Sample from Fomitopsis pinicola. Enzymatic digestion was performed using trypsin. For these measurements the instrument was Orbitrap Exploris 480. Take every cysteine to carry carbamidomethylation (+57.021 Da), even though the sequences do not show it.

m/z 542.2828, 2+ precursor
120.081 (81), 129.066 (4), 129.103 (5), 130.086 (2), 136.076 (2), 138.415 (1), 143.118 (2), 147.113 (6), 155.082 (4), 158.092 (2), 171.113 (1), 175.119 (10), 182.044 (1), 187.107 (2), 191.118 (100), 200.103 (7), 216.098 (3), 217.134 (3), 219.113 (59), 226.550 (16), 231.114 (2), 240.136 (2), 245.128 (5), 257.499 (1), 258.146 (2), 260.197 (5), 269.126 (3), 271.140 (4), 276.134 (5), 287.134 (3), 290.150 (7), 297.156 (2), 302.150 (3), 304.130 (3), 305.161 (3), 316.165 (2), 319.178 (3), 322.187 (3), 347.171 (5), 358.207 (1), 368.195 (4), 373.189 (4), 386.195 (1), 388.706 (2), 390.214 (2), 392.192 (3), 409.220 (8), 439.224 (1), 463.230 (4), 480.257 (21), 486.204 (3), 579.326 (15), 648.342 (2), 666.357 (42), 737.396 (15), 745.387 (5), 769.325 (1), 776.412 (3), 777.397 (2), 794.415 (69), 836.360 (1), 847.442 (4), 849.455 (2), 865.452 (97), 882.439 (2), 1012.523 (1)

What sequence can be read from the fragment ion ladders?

From precursor m/z 542.2828 and charge 2+, the neutral mass comes to 1082.551 Da.

y series | from C-terminus | start H2O + H+ (19.018):
y1 175.119: +156.101 = R
y2 322.187: +147.068 = F
y3 409.220: +87.033 = S
y4 480.257: +71.037 = A
y5 579.326: +99.069 = V
y6 666.357: +87.031 = S
y7 737.396: +71.039 = A
y8 794.415: +57.019 = G
y9 865.452: +71.037 = A
y10 1012.523: +147.071 = F
From: last y ion; to: whole peptide (MH+); difference: 71.04 = A

b fragments, read from the N-terminus, starting with one proton (1.007):
b2 219.113: +218.106 = possibly A + F
b3 290.150: +71.037 = A
b4 347.171: +57.021 = G

AFAGASVASFR matches; calculated mass 1082.551 Da.

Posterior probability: 0.99
Peak identities:
mz,ion
120.081,imm. F
129.066,internal-AG
143.118,internal-VA-CO
158.092,y1-NH3
171.113,internal-VA
175.119,y1
187.107,internal-SV
191.118,a2
200.103,internal-AGA
216.098,internal-GAS
219.113,b2
240.136,internal-ASV-H2O
258.146,internal-ASV
276.134,internal-FAG
287.134,internal-AGAS
290.150,b3
305.161,y2-NH3
319.178,a4
322.187,y2
347.171,b4
388.706,y8-H2O 2+
392.192,y3-NH3
409.220,y3
463.230,y4-NH3
480.257,y4
579.326,y5
648.342,y6-H2O
666.357,y6
737.396,y7
776.412,y8-H2O
794.415,y8
847.442,y9-H2O
865.452,y9
1012.523,y10